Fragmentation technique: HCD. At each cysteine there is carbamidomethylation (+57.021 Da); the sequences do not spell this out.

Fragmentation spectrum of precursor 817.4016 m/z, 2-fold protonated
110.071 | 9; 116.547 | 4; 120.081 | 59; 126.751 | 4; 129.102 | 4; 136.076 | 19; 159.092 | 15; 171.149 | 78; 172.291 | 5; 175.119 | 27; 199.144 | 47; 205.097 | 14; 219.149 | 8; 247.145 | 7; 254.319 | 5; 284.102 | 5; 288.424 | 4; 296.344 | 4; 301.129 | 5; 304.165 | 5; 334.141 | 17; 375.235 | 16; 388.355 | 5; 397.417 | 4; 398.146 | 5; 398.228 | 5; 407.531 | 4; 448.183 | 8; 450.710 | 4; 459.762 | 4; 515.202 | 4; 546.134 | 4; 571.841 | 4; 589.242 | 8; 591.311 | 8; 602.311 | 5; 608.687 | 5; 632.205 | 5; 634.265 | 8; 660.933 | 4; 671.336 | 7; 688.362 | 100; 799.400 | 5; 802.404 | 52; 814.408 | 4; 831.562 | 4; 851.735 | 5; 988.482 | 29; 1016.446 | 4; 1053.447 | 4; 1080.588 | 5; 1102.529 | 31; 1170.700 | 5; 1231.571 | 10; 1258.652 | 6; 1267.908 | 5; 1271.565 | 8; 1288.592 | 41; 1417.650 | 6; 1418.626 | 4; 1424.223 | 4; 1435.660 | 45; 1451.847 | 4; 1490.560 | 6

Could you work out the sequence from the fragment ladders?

The uncharged mass of the precursor at m/z 817.4016 (2+) is 1632.789 Da.

In the y series, reading runs from the C-terminus and begins at water plus a proton (19.018):
y1 175.119: +156.101 = R
y3 375.235: +200.116 = a gap, perhaps L/I + S, or T + V
y5 591.311: +216.076 = a gap, perhaps D + T, or E + S
y6 688.362: +97.051 = P
y7 802.404: +114.042 = N
y8 988.482: +186.078 = W
y9 1102.529: +114.047 = N
y10 1231.571: +129.042 = E
y11 1288.592: +57.021 = G
y12 1435.660: +147.068 = F
Difference between MH+ and the last y ion: 198.14 = possibly V + V

Putting the steps together: <gap 198.14>FGENWNP<gap 216.076><gap 200.116>R. This is not a full sequence.

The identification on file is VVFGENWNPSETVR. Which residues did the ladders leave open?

198.14 = VV (calculated 198.137)
216.076 = SE (calculated 216.075)
200.116 = TV (calculated 200.116)
Whole peptide: calculated 1632.790 Da, measured 1632.789.

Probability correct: 0.99
Peaks accounted for: 120.081 is imm(F), 159.092 is imm(W), 171.149 is a2, 175.119 is y1, 199.144 is b2, 205.097 is internal-FG, 219.149 is internal-VF-CO, 247.145 is internal-VF, 301.129 is internal-NW, 304.165 is internal-VFG, 334.141 is internal-FGE, 375.235 is y3, 448.183 is internal-FGEN, 591.311 is y5, 671.336 is y6-NH3, 688.362 is y6, 802.404 is y7, 988.482 is y8, 1102.529 is y9, 1231.571 is y10, 1271.565 is y11-NH3, 1288.592 is y11, 1417.650 is y12-H2O, 1418.626 is y12-NH3, 1435.660 is y12